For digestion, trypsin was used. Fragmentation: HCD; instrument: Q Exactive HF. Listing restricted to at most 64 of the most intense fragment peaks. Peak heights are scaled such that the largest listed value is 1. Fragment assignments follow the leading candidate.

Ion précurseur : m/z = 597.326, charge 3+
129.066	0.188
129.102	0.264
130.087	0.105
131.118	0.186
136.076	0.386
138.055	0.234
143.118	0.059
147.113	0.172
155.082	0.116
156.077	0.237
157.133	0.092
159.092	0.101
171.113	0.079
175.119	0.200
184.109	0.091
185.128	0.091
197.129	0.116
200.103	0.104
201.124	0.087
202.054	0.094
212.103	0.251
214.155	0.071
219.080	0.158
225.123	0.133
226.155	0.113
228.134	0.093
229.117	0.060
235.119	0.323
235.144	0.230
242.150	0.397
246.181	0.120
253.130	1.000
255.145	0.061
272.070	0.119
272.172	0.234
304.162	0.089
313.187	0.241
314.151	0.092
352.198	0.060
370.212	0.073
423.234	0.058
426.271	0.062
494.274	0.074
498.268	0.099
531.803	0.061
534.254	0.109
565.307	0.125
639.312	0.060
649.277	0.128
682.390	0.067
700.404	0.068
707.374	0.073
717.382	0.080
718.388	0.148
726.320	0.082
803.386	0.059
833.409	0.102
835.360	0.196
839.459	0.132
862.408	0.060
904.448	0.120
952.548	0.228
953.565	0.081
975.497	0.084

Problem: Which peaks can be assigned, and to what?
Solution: 156.077 -> y1, 253.130 -> y2, 352.198 -> y3, 423.234 -> y4, 494.274 -> y5, 565.307 -> y6, 185.128 -> b2, 313.187 -> b3, 426.271 -> b4, 682.390 -> b6, 235.119 -> y2-H2O, 157.133 -> a2, 228.134 -> int. GVA, 242.150 -> int. VAA, 370.212 -> int. QIQ, 498.268 -> int. QIQQ

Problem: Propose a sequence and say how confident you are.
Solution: LAQIQQAQTSGVAAAVPH
Estimated probability: 99%

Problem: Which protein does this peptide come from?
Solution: ERGIC-53-like protein (ile-1, G5EDE8, Caenorhabditis elegans), residues 338 to 355.

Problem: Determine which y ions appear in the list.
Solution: y1, y2, y3, y4, y5 and y6.